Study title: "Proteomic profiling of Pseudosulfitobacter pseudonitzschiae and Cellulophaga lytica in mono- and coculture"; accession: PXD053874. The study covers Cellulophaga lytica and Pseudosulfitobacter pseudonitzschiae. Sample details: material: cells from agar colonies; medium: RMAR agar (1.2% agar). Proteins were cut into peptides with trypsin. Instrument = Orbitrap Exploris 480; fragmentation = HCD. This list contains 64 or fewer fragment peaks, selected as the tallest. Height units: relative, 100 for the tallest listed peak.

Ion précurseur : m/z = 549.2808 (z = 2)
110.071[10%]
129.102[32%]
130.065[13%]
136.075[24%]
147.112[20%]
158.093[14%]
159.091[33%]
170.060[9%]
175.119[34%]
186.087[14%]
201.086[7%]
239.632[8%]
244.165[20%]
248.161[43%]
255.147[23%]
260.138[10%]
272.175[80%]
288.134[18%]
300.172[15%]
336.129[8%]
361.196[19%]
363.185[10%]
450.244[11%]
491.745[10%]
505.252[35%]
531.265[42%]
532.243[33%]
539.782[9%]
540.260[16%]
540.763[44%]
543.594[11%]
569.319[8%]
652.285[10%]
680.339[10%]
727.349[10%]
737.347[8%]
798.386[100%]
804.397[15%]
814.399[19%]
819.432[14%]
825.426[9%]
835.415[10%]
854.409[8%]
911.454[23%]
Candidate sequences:
* WLANNSHQK (prob. 95%)
Modified residues: none
Monoisotopic mass: 1096.5414 Da
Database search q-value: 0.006
Order not shown by the fragments: N4-Q8
Ion assignments: 110.071 [Imm-H], 129.102 [y1-H2O], 147.112 [y1], 159.091 [Imm-W], 272.175 [a2], 300.172 [b2], 540.763 [precursor-NH3++], 727.349 [y6], 798.386 [y7], 911.454 [y8]